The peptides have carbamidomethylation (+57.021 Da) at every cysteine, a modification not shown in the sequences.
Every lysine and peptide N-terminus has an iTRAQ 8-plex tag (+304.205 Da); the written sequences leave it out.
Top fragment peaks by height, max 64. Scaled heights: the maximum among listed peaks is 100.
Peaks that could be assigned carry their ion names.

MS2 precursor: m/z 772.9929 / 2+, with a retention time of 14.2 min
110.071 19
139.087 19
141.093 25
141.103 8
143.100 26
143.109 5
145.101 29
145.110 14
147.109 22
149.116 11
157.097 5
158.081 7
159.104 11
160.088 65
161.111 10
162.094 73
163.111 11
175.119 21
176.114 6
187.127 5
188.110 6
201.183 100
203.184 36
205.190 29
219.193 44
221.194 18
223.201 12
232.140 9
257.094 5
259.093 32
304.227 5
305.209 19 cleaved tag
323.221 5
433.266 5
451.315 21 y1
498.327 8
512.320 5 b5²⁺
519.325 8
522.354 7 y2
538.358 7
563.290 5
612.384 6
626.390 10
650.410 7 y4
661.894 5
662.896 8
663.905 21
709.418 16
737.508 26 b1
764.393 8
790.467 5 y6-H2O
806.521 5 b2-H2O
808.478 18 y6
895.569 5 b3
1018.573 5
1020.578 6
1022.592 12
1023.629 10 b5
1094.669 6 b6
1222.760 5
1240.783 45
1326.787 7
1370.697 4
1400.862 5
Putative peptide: KSAGAAK (strong)
Mods: only the fixed ones
Elemental formula: C47[13C]21H121N18[15N]3O18
Explained intensity: 13%
Bonds covered: 4 of 6
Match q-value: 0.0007
Protein match: Histone H1.4 (H1-4, P10412)
Protein positions: 26-32
Organism: Homo sapiens
Precursor neutral mass: 1543.971 Da

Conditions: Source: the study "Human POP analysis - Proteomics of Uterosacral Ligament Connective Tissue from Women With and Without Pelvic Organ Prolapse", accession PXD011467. This sample is of Homo sapiens origin. Sample conditions: material: uterosacral ligament connective tissue. Enzyme used for proteolysis: trypsin. Measurements were performed with Q Exactive as the instrument.